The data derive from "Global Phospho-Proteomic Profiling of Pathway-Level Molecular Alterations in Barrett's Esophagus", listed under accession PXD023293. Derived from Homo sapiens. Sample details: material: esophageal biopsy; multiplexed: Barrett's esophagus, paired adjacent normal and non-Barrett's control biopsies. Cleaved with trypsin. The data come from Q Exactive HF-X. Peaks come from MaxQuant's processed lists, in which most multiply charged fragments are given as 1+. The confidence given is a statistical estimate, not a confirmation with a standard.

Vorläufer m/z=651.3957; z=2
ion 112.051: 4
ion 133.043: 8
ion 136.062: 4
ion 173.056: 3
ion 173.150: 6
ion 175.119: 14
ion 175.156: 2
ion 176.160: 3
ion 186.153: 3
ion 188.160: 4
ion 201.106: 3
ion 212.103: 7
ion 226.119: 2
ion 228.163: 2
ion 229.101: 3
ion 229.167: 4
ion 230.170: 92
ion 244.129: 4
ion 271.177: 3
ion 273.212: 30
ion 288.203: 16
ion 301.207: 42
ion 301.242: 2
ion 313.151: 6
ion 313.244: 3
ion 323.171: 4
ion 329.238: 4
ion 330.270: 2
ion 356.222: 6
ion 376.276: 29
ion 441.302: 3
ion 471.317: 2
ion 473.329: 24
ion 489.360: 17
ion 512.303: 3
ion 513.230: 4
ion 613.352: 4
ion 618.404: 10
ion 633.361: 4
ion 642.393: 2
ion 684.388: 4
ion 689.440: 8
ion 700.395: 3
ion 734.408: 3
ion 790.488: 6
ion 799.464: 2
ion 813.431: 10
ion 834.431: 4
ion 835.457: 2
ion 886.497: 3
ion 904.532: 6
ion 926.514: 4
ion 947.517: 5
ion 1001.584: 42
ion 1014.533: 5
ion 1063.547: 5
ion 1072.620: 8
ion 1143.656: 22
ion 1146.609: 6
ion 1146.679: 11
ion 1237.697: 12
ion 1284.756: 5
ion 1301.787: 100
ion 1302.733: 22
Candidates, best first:
#1 [TMT6plex]-APNTAELK[TMT6plex] (confidence 0.99)
Elemental formula: C52[13C]8H102N12[15N]2O17 | Calculated mass: 1300.7756 Da | Mass error: +0.9 ppm | Intensity explained: 61% | Cleavages seen: 7 of 7 | Protein match: Transcription factor p65 (RELA, Q04206) | Taxon: Homo sapiens | Measured neutral mass: 1300.777 Da | Order taken from the database: none
Fragment annotation:
- whole tag, 230.17
- a1, 273.21
- b1, 301.21
- int(PNT), 313.15
- y1, 376.28
- y2, 489.36
- b3, 512.30
- int(PNTAE), 513.23
- b4, 613.35
- y3, 618.40
- prec-18^2, 642.39
- b5, 684.39
- y4, 689.44
- y5, 790.49
- b6, 813.43
- y6, 904.53
- b7, 926.51
- y7, 1001.58
- prec, 1301.79